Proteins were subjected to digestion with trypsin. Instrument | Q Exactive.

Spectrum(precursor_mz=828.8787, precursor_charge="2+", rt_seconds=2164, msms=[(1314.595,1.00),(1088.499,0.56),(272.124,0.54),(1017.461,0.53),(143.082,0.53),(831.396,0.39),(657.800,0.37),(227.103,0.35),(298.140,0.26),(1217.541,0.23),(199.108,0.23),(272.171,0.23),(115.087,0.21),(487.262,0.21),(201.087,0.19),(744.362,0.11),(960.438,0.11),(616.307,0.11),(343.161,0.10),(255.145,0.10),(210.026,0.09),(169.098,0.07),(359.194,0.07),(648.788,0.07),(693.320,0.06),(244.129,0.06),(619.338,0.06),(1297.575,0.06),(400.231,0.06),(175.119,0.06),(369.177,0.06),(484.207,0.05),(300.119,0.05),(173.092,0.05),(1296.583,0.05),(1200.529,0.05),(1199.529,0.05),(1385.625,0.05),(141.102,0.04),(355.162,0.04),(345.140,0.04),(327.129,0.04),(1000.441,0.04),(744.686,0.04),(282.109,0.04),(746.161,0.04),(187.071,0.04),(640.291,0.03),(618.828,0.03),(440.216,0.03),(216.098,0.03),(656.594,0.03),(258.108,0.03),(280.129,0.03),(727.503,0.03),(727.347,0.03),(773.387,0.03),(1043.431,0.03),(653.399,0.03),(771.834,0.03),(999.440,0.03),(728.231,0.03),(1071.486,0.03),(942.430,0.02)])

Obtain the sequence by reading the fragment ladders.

Precursor record: m/z 828.8787 | charge 2+ | neutral mass 1655.743 Da.

Beginning at water plus a proton (19.018), read the y ions from the C-terminus:
y1 175.119: +156.101 = R
y2 272.171: +97.052 = P
y3 400.231: +128.060 = Q
y4 487.262: +87.031 = S
y5 616.307: +129.045 = E
y6 744.362: +128.055 = Q
y7 831.396: +87.034 = S
y8 960.438: +129.042 = E
y9 1017.461: +57.023 = G
y10 1088.499: +71.038 = A
y11 1217.541: +129.042 = E
y12 1314.595: +97.054 = P
y13 1385.625: +71.030 = A
The whole peptide (MH+) lies 271.13 above the last y ion, matching a gap that fits D + R (order open)

b ions, from the N-terminus, starting at a proton (1.007):
b2 143.082: +142.075 = a mass that would fit A + A
b3 272.124: +129.042 = E
b4 343.161: +71.037 = A
b5 440.216: +97.055 = P
b7 640.291: +200.075 = a gap that fits A + E, or C + P (order open)

Result: <gap 142.075>EAPEAGESQESQPR, incomplete where a mass is shown.

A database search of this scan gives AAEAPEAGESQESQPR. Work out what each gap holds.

142.075 Da is AA, whose residues add up to 142.074.
Peptide mass: 1655.739 Da (calculated).

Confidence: 99%
Marked peaks:
* 115.087 = a2
* 141.102 = int(AP-CO)
* 143.082 = b2
* 169.098 = int(AP)
* 173.092 = int(AE-CO)
* 175.119 = y1
* 187.071 = int(GE)
* 199.108 = int(PE-CO)
* 201.087 = int(AE)
* 216.098 = int(SQ)
* 227.103 = int(PE)
* 244.129 = a3
* 255.145 = y2-NH3
* 258.108 = int(QE)
* 272.124 = b3
* 272.171 = y2
* 280.129 = int(EAP-H2O)
* 298.140 = int(EAP)
* 327.129 = int(ESQ-H2O)
* 343.161 = b4
* 345.140 = int(ESQ)
* 355.162 = int(PEAG)
* 369.177 = int(AEAP)
* 400.231 = y3
* 440.216 = b5
* 484.207 = int(PEAGE)
* 487.262 = y4
* 616.307 = y5
* 640.291 = b7
* 657.800 = y12^2
* 693.320 = y13^2
* 744.362 = y6
* 831.396 = y7
* 942.430 = y8-H2O
* 960.438 = y8
* 1000.441 = y9-NH3
* 1017.461 = y9
* 1088.499 = y10
* 1199.529 = y11-H2O
* 1200.529 = y11-H2O M+1
* 1217.541 = y11
* 1296.583 = y12-H2O
* 1297.575 = y12-NH3
* 1314.595 = y12
* 1385.625 = y13